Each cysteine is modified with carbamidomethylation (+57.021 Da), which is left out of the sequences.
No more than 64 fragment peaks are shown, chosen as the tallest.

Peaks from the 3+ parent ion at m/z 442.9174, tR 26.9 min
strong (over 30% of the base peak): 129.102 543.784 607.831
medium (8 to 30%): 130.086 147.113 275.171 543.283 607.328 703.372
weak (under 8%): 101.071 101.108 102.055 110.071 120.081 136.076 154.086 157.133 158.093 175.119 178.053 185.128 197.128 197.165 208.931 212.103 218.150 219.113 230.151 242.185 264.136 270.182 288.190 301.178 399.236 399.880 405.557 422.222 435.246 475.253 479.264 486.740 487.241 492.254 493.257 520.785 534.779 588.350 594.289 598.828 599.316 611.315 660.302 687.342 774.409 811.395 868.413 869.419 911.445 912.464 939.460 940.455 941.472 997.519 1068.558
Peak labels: {"147.113": "y1", "218.150": "y2", "275.171": "y3", "475.253": "y5", "422.222": "y8²⁺", "486.740": "y9²⁺", "543.283": "y10²⁺", "607.328": "y11²⁺", "242.185": "b2", "129.102": "y1-H2O", "130.086": "y1-NH3", "399.236": "IER internal", "101.108": "imm(K)", "102.055": "imm(E)"}
Shortlist: {"IKIERPDAEGAK": "almost certain, 99%"}
Chemical formula: C57H99N17O19 | Monoisotopic mass: 1325.7303 Da | Precursor error: +0.0 ppm | Backbone bonds with an ion: 8 of 11 | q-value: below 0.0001 | Residues whose order the peaks leave open: R5-D7, A8-E9

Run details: organism=Amycolatopsis mediterranei S699. Sample details: material: cells. Digestion enzyme: trypsin. Instrument for these spectra: Q Exactive.